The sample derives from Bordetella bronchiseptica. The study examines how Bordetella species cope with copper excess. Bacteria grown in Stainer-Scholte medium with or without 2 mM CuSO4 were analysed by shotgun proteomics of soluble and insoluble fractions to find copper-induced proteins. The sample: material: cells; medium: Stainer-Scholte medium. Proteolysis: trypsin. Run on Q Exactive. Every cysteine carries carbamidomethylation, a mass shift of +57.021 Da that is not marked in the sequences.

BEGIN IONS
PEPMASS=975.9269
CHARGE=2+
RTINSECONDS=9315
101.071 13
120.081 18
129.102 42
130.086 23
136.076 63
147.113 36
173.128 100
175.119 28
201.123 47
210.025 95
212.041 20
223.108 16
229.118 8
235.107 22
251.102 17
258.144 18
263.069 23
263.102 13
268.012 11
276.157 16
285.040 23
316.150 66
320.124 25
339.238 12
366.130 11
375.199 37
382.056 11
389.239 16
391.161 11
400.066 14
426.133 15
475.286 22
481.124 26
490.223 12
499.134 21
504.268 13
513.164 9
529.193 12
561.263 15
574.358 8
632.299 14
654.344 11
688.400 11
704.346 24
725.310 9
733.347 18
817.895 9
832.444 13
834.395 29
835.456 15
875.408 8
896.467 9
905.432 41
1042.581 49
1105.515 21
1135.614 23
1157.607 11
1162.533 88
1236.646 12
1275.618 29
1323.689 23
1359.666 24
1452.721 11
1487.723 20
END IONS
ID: YSYDM(ox)LGEAATTAADAER, 0.99
Modifications: oxidation on M5
Molecular formula: C81H123N21O33S
Theoretical neutral mass: 1949.8313 Da
Cleavages seen: 13 of 17
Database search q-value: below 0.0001
Protein: Bifunctional protein PutA (L490_1821, A0ABR4RCS8)
Position in protein: 275-292
Precursor neutral mass: 1949.839 Da
Peaks accounted for:
  1162.533 y12+
  136.076 imm(Y)
  905.432 y9+
  375.199 y3+
  834.395 y8+
  1275.618 y13+
  175.119 y1+
  1105.515 y11+
  733.347 y7+
  251.102 b2+
  223.108 a2+
  426.133 int. YDM(ox)
  561.263 y5+
  632.299 y6+
  529.193 b4+
  490.223 y4+
  366.130 int. SYD
  725.310 b6-CH4SO+
  513.164 int. SYDM(ox)
Probable co-eluting peptide: TVDFGASDDPLKAEDLEK, 2+, precursor 975.47. Ions: y1+ 147.113, b2+ 201.123, y2+ 276.157, b3+ 316.150, y3+ 389.239, y4+ 504.268, y6+ 704.346, y7+ 832.444, y9+ 1042.581, y10+ 1157.607, y12+ 1359.666, y14+ 1487.723